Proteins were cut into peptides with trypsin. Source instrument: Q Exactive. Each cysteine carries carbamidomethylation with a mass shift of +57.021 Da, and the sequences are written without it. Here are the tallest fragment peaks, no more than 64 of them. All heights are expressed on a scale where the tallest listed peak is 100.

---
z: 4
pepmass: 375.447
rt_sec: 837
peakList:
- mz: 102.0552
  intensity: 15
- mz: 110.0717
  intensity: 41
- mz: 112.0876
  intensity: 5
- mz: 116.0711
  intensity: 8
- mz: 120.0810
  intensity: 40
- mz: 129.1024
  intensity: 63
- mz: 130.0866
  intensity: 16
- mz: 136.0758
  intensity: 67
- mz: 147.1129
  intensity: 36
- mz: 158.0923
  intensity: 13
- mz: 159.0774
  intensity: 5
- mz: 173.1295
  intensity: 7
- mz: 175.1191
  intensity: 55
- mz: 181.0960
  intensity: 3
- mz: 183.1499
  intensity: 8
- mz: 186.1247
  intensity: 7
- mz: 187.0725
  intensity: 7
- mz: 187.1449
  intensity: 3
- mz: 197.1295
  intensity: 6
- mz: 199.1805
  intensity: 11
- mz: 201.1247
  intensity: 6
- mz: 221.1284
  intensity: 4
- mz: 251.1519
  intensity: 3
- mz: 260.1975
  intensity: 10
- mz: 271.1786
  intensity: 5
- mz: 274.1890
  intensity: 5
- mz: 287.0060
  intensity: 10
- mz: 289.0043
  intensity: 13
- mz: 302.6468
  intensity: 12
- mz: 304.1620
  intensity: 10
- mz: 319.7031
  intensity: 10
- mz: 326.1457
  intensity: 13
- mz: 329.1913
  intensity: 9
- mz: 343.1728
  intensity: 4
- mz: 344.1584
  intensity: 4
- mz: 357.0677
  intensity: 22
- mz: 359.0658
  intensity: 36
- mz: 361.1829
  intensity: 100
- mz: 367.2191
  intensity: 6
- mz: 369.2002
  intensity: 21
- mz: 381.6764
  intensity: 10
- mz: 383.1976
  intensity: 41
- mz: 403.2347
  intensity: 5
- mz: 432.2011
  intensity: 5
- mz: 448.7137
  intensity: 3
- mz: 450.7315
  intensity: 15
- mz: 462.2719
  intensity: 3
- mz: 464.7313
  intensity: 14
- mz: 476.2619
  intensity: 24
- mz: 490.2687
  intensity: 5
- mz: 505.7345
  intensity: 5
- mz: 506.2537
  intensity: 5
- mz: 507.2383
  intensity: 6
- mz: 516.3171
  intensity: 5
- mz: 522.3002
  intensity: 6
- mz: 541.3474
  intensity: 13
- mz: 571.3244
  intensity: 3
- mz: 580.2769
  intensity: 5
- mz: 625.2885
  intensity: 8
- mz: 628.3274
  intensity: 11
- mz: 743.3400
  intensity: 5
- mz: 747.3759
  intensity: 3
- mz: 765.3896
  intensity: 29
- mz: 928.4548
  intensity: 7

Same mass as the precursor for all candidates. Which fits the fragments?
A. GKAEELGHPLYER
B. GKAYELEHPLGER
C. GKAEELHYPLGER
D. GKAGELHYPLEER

Candidate C. Tally of matched b and y ions: 5 for A, 8 for B, 11 for C and 3 for D.

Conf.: firm, 99%
Marked peaks: {"102.0552": "imm(E)", "110.0717": "imm(H)", "112.0876": "imm(R-NH3)", "120.0810": "b3-H2O²⁺", "136.0758": "imm(Y)", "158.0923": "y1-NH3", "159.0774": "internal GE-CO", "175.1191": "y1", "181.0960": "y3²⁺", "186.1247": "b2", "187.0725": "internal GE", "251.1519": "internal LH", "304.1620": "y2", "343.1728": "y3-H2O", "344.1584": "y3-NH3", "361.1829": "y3", "383.1976": "b7²⁺", "464.7313": "b8²⁺", "571.3244": "y5", "628.3274": "b6", "747.3759": "b7-H2O", "765.3896": "b7", "928.4548": "b8"}